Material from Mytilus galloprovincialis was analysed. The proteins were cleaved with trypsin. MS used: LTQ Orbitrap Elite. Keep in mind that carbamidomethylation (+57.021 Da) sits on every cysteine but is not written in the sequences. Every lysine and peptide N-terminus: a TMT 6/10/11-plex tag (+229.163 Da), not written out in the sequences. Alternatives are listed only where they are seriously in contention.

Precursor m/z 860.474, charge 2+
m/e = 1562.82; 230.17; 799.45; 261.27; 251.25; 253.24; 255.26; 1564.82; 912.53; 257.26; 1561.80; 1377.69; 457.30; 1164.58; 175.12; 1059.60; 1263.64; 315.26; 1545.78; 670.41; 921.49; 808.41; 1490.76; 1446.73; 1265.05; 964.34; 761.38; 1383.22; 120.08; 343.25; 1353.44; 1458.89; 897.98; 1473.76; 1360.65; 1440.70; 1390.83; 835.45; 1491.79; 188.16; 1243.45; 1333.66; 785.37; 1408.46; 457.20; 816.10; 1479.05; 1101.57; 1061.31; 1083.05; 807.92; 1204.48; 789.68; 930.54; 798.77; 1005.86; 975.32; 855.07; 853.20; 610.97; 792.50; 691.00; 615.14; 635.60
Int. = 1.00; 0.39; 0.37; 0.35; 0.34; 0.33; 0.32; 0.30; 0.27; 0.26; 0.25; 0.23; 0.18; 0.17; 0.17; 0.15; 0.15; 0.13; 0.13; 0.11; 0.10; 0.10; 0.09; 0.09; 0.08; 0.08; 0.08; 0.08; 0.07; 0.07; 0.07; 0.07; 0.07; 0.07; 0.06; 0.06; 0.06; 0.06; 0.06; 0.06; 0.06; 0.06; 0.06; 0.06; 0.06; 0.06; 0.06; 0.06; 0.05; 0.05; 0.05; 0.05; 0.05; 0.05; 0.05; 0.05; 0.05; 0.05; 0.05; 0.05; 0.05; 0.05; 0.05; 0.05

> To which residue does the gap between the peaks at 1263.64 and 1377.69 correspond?
gap=114.05; residue=asparagine (N); residue mass=114.04

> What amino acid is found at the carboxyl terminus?
Arginine, written R.

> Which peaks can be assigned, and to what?
| m/z | ion |
|---|---|
| 120.08 | imm F |
| 175.12 | y1 |
| 230.17 | tag ion |
| 315.26 | a1 |
| 343.25 | b1 |
| 457.20 | internal NVNE |
| 457.30 | b2 |
| 670.41 | b4 |
| 799.45 | b5 |
| 808.41 | y6 |
| 912.53 | b6 |
| 921.49 | y7 |
| 1059.60 | b7 |
| 1164.58 | y9 |
| 1263.64 | y10 |
| 1333.66 | b9 |
| 1377.69 | y11 |

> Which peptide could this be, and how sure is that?
1. INVNEIFCNLVR 0.99

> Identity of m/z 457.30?
m/z 457.30 = b2; the first 2 residues (IN), charge 1+.